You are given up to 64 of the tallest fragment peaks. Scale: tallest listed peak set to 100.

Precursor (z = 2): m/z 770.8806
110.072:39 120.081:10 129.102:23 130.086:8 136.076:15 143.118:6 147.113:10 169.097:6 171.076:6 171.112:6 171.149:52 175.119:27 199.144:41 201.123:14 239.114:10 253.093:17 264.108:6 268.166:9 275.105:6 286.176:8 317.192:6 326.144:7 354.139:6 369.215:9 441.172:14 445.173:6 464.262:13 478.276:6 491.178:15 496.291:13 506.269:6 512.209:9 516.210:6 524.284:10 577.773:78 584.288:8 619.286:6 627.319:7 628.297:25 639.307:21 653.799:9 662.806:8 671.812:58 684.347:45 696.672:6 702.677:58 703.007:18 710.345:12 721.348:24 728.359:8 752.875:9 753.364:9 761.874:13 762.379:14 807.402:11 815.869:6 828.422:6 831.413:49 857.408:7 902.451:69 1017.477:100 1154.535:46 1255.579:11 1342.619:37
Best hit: VVSTHDAFGYFAAR (99%)
Mods: none | Molecular formula: C71H101N19O20 | Precursor error: -0.2 ppm | Intensity explained: 77% | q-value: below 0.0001 | Order not fixed by the main ion series: none
Explained peaks: imm. H 110.072, imm. F 120.081, imm. Y 136.076, a2+ 171.149, y1+ 175.119, b2+ 199.144, int. TH 239.114, int. HD 253.093, b3-H2O+ 268.166, b3+ 286.176, y3+ 317.192, int. STH 326.144, int. THD 354.139, b4-H2O+ 369.215, int. STHD 441.172, y4+ 464.262, a5+ 496.291, b5-H2O+ 506.269, b5+ 524.284, y10++ 577.773, y11-H2O++ 619.286, y5+ 627.319, y11++ 628.297, b6+ 639.307, y12-H2O++ 662.806, y12++ 671.812, y6+ 684.347, b7+ 710.345, y13++ 721.348, precursor-H2O++ 761.874, precursor-H2O++ iso1 762.379, y7+ 831.413, b8+ 857.408, y8+ 902.451, y9+ 1017.477, y10+ 1154.535, y11+ 1255.579, y12+ 1342.619

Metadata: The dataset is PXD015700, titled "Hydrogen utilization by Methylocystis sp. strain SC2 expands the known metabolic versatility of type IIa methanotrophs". Species sampled: Methylocystis hydrogenophila. Sample conditions: strain: SC2; material: cells. Protease: trypsin. The data come from Q Exactive.